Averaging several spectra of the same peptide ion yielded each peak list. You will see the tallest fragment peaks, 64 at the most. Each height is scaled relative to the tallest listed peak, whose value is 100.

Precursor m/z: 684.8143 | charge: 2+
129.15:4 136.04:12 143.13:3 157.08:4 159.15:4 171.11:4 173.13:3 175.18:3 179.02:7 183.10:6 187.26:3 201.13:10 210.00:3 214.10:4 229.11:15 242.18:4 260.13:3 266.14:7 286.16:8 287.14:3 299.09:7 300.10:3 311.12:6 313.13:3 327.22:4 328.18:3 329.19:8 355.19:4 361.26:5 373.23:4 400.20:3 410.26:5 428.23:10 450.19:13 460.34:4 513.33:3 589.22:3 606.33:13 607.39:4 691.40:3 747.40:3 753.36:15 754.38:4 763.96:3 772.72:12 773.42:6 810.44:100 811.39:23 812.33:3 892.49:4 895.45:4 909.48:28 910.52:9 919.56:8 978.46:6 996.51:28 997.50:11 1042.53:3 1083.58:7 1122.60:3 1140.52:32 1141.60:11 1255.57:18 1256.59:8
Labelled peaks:
mz,ion
179.02,y1 +C(cam)
266.14,y2 +S
450.19,y4 +PS
606.33,y5 +R
753.36,y6 +F
810.44,y7 +G
909.48,y8 +V
996.51,y9 +S
1083.58,y10 +S
1140.52,y11 +G
1255.57,y12 +D
229.11,b2 +ID
286.16,b3 +G
373.23,b4 +S
919.56,b9
589.22,y5-17
892.49,y8-17
978.46,y9-18
1122.60,y11-18
355.19,b4-18
201.13,a2
607.39,y5 M+1
754.38,y6 M+1
811.39,y7 M+1
910.52,y8 M+1
997.50,y9 M+1
1141.60,y11 M+1
1256.59,y12 M+1
Candidate: IDGSSVGFRPSSC(cam) (prob. 0.99)
Explained intensity: 71% | Order taken from the database: P10-S11

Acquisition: The specimen is from Zea mays. How were the ions fragmented? By HCD. Fragment m/z values are accurate only to about 0.5.